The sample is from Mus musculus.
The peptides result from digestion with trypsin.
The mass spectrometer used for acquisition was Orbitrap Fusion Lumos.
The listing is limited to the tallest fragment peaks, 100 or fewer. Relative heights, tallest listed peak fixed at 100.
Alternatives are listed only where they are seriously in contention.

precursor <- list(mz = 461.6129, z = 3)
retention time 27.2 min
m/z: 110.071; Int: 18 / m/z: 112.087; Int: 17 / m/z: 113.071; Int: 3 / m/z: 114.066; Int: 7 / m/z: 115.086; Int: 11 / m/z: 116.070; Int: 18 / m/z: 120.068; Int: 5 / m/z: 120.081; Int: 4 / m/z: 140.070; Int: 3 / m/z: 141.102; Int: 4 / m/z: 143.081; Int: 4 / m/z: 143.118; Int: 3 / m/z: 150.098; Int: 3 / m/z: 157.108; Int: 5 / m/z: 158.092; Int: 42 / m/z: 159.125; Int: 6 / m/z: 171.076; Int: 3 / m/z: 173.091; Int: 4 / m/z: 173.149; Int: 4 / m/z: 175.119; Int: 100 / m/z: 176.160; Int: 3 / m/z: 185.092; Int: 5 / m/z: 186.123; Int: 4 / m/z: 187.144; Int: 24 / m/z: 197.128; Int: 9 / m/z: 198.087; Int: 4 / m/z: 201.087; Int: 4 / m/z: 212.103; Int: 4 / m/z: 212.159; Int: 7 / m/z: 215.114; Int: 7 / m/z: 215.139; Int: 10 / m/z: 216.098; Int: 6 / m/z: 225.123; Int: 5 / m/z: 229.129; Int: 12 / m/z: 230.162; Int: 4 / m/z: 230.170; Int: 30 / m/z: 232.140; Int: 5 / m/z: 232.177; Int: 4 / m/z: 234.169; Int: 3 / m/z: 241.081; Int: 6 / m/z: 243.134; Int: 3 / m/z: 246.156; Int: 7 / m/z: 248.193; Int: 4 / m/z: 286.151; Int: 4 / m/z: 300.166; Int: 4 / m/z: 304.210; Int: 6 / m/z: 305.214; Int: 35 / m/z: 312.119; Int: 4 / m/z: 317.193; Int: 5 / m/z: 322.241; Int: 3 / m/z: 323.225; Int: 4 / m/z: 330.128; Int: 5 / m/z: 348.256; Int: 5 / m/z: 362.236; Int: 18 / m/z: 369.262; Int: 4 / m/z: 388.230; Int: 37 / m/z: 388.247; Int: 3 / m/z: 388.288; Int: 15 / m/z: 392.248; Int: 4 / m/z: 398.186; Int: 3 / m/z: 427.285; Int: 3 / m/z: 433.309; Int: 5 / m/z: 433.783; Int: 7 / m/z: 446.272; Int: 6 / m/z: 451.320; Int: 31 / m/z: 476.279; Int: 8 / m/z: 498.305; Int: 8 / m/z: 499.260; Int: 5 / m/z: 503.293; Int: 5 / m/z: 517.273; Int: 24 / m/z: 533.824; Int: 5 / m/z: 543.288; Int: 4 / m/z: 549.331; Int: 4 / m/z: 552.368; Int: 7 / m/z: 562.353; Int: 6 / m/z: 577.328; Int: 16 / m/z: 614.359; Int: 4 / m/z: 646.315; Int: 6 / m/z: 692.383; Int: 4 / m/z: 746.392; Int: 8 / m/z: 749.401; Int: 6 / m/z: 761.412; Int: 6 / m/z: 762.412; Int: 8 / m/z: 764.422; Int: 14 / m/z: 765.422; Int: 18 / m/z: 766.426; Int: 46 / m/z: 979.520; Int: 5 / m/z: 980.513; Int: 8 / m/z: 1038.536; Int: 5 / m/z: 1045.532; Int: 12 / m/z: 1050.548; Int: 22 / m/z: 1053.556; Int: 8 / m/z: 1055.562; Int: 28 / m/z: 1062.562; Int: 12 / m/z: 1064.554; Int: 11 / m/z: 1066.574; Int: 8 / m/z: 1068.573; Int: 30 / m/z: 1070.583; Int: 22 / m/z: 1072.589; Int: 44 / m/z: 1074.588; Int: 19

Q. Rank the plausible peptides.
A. (+304.21)-K(+304.21)EEAAAR
Probability correct: 99%
Close rivals: none found

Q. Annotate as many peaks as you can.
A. imm R-NH3 112.087, y1-H2O+ 157.108, y1-NH3+ 158.092, y1+ 175.119, y2-NH3+ 229.129, y2+ 246.156, y3-NH3+ 300.166, intact tag 305.214, internal-EEA-H2O 312.119, y3+ 317.193, internal-EEA 330.128, b1++ 369.262, y4+ 388.230, b2++ 433.783, b3++ 498.305, y5-H2O+ 499.260, y5+ 517.273, b4++ 533.824, y6+ 646.315

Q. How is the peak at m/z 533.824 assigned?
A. m/z 533.824 corresponds to b4++, i.e. the first 4 residues (KEEA), charge 2+.